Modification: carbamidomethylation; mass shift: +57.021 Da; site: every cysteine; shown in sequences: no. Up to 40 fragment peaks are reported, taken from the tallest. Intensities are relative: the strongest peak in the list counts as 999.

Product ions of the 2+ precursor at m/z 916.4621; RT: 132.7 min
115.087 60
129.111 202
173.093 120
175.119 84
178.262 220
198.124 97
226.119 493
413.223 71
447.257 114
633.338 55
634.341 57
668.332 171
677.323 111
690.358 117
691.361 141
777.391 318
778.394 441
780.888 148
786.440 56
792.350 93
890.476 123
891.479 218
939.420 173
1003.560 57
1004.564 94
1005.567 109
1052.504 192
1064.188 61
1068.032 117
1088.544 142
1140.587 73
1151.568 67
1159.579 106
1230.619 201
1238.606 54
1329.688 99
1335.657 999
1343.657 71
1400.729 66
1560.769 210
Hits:
1. TAVPQPSVLFDSASAEGR: 99%
PTMs: none
Formula: C79H126N22O28
Theoretical neutral mass: 1830.9112 Da
Share of listed intensity explained: 38%
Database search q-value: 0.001
Species: Rhizobium etli
Order not fixed by the main ion series: T1-A2, P4-Q5, S12-G17
Peak labels: [(175.12, "y1 +R"), (677.32, "y7"), (792.35, "y8 +D"), (939.42, "y9 +F"), (1052.50, "y10 +L"), (1151.57, "y11 +V"), (1238.61, "y12 +S"), (1335.66, "y13 +P"), (668.33, "y13^2+"), (1560.77, "y15 +PQ"), (780.89, "y15^2+"), (173.09, "b2 +TA")]

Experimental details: Sample organism: Rhizobium etli CFN 42. The digesting enzyme was trypsin. Mass spectrometer LTQ, fragmentation HCD.